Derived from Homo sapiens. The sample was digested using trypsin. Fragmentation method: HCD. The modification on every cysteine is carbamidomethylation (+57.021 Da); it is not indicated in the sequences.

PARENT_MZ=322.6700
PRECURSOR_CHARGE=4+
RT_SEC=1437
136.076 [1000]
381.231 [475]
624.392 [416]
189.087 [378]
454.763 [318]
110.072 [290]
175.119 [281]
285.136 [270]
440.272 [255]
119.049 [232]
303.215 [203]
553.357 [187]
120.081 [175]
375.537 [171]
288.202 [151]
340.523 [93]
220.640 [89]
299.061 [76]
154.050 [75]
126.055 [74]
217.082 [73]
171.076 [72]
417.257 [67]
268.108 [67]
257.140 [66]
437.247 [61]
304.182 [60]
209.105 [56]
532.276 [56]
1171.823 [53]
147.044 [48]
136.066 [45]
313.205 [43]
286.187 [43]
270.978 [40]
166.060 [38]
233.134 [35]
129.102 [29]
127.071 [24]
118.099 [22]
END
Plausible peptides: {"YSEFHALHKR": "confident, 99%"}
Formula: C59H86N18O15; Monoisotopic mass: 1286.6520 Da; Precursor mass error: -0.9 ppm; Share of listed intensity explained: 76%; Observed mass: 1286.651 Da
Matched peaks: imm H at 110.07, imm F at 120.08, imm Y at 136.08, y1 at 175.12, SE-CO internal at 189.09, HA internal at 209.11, SE internal at 217.08, y3++ at 220.64, FH-CO internal at 257.14, FH internal at 285.14, y2-NH3 at 286.19, y2 at 303.22, y9+++ at 375.54, y6++ at 381.23, y3 at 440.27, y7++ at 454.76, y4 at 553.36, y5 at 624.39